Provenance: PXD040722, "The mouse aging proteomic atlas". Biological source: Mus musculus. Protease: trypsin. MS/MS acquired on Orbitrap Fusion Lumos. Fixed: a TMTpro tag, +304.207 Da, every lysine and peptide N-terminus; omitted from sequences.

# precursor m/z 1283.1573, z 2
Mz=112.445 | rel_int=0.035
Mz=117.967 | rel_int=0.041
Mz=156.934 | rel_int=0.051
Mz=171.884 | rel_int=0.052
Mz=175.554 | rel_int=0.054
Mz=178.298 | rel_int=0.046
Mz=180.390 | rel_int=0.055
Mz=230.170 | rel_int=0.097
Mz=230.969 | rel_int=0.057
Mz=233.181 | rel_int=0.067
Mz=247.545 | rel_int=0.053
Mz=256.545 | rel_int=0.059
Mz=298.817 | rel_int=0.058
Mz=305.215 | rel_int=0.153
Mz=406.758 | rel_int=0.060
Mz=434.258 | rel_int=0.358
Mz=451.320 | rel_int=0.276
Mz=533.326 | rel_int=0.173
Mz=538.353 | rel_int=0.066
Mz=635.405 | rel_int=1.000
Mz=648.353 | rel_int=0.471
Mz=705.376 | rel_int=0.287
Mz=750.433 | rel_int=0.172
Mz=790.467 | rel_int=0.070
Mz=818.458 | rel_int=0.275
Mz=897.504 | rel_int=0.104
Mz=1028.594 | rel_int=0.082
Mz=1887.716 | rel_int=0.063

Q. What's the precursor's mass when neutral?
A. The calculation (m/z − 1.00728) × 2 returns 2564.300 Da.

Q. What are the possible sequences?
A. EVN(deam)GLPIM(ox)ESNYFDPSK [confident]

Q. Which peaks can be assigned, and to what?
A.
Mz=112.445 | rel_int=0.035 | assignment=unassigned
Mz=117.967 | rel_int=0.041 | assignment=unassigned
Mz=156.934 | rel_int=0.051 | assignment=unassigned
Mz=171.884 | rel_int=0.052 | assignment=unassigned
Mz=175.554 | rel_int=0.054 | assignment=unassigned
Mz=178.298 | rel_int=0.046 | assignment=unassigned
Mz=180.390 | rel_int=0.055 | assignment=unassigned
Mz=230.170 | rel_int=0.097 | assignment=unassigned
Mz=230.969 | rel_int=0.057 | assignment=unassigned
Mz=233.181 | rel_int=0.067 | assignment=unassigned
Mz=247.545 | rel_int=0.053 | assignment=unassigned
Mz=256.545 | rel_int=0.059 | assignment=unassigned
Mz=298.817 | rel_int=0.058 | assignment=unassigned
Mz=305.215 | rel_int=0.153 | assignment=whole tag
Mz=406.758 | rel_int=0.060 | assignment=unassigned
Mz=434.258 | rel_int=0.358 | assignment=b1
Mz=451.320 | rel_int=0.276 | assignment=y1
Mz=533.326 | rel_int=0.173 | assignment=b2
Mz=538.353 | rel_int=0.066 | assignment=y2
Mz=635.405 | rel_int=1.000 | assignment=y3
Mz=648.353 | rel_int=0.471 | assignment=b3
Mz=705.376 | rel_int=0.287 | assignment=b4
Mz=750.433 | rel_int=0.172 | assignment=y4
Mz=790.467 | rel_int=0.070 | assignment=a5
Mz=818.458 | rel_int=0.275 | assignment=b5
Mz=897.504 | rel_int=0.104 | assignment=y5
Mz=1028.594 | rel_int=0.082 | assignment=b7
Mz=1887.716 | rel_int=0.063 | assignment=unassigned

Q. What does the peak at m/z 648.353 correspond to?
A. You are looking at b3 at m/z 648.353, which corresponds to the first 3 residues (EVN), charge 1+.

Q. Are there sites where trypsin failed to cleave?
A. None present.